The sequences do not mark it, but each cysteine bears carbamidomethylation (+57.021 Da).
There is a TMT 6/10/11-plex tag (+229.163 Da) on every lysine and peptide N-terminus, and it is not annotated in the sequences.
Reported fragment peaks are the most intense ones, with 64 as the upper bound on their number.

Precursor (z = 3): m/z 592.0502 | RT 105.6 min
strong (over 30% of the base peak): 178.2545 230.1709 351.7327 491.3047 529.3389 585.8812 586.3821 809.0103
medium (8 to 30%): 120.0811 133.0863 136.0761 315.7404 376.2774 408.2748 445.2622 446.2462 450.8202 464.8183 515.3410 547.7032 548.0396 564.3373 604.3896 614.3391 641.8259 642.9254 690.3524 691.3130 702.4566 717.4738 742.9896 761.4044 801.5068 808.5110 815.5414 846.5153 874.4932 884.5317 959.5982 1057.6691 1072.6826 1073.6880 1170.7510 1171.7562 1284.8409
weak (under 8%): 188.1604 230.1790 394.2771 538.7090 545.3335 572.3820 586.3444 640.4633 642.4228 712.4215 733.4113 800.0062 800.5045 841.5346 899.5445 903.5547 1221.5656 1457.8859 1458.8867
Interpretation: KDLLELIKD (prob. 99%)
Modified residues: only the fixed ones
Chemical formula: C73[13C]12H147N14[15N]3O22
Theoretical neutral mass: 1773.1220 Da
Precursor error: +3.8 ppm
Precursor neutral mass: 1773.129 Da
Peak annotations: 491.30 (y2) | 604.39 (y3) | 717.47 (y4) | 846.52 (y5) | 959.60 (y6) | 1072.68 (y7) | 702.46 (b2) | 351.73 (b2^2+) | 815.54 (b3) | 408.27 (b3^2+) | 464.82 (b4^2+) | 1057.67 (b5) | 529.34 (b5^2+) | 1170.75 (b6) | 585.88 (b6^2+) | 642.42 (b7^2+) | 586.38 (y3-H2O) | 230.17 (whole tag) | 1171.76 (b6 isotope)

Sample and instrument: Organism: Desulfitobacterium hafniense DCB-2. The sample: strain: DCB-2; material: cells; extract: OFF-Gel peptide fraction; fraction: 03. Proteins were proteolysed with trypsin. The fragmentation method was HCD, and the measurements were made on Orbitrap Fusion Lumos.